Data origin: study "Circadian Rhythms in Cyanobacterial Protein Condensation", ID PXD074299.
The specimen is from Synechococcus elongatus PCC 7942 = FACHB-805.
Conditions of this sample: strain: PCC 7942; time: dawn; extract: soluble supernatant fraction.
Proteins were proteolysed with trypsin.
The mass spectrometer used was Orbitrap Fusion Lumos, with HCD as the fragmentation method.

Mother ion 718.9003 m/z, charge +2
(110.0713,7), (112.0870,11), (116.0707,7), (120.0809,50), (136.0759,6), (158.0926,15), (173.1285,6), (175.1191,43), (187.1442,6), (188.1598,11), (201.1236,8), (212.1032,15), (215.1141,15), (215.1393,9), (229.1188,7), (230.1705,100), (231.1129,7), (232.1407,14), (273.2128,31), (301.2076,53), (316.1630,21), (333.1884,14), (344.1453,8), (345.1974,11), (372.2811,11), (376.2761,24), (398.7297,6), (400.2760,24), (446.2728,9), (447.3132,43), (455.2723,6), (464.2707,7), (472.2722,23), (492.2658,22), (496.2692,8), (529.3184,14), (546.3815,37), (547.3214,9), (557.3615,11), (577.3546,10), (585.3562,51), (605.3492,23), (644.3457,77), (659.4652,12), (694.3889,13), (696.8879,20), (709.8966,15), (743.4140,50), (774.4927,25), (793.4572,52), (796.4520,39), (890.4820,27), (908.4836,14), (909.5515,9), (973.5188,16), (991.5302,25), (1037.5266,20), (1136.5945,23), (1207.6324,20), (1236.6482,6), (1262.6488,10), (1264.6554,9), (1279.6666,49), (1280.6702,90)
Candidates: {"(+229.16)-AVEDVFTITGR": "99%"}
Elemental formula: C61[13C]4H106N15[15N]O20
Protein match: Elongation factor Tu (tuf, P33171)
Protein positions: 224-234
Observed mass: 1435.786 Da
Termini: one end was not made by the enzyme
Residues whose order the peaks leave open: none
Peaks accounted for:
(110.0713,7) "unassigned", (112.0870,11) "imm R-17", (116.0707,7) "unassigned", (120.0809,50) "imm F", (136.0759,6) "unassigned", (158.0926,15) "y1-17", (173.1285,6) "unassigned", (175.1191,43) "y1", (187.1442,6) "internal TI-28", (188.1598,11) "unassigned", (201.1236,8) "internal VE-28", (212.1032,15) "unassigned", (215.1141,15) "y2-17", (215.1393,9) "internal TI", (229.1188,7) "internal VE", (230.1705,100) "intact tag", (231.1129,7) "unassigned", (232.1407,14) "y2", (273.2128,31) "a1", (301.2076,53) "b1", (316.1630,21) "y3-17", (333.1884,14) "y3", (344.1453,8) "internal VED", (345.1974,11) "unassigned", (372.2811,11) "a2", (376.2761,24) "unassigned", (398.7297,6) "unassigned", (400.2760,24) "b2", (446.2728,9) "y4", (447.3132,43) "unassigned", (455.2723,6) "unassigned", (464.2707,7) "unassigned", (472.2722,23) "unassigned", (492.2658,22) "unassigned", (496.2692,8) "unassigned", (529.3184,14) "b3", (546.3815,37) "unassigned", (547.3214,9) "y5", (557.3615,11) "unassigned", (577.3546,10) "unassigned", (585.3562,51) "unassigned", (605.3492,23) "unassigned", (644.3457,77) "b4", (659.4652,12) "unassigned", (694.3889,13) "y6", (696.8879,20) "unassigned", (709.8966,15) "p-18^2+", (743.4140,50) "b5", (774.4927,25) "unassigned", (793.4572,52) "y7", (796.4520,39) "unassigned", (890.4820,27) "b6", (908.4836,14) "y8", (909.5515,9) "unassigned", (973.5188,16) "b7-18", (991.5302,25) "b7", (1037.5266,20) "y9", (1136.5945,23) "y10", (1207.6324,20) "unassigned", (1236.6482,6) "unassigned", (1262.6488,10) "unassigned", (1264.6554,9) "unassigned", (1279.6666,49) "unassigned", (1280.6702,90) "unassigned"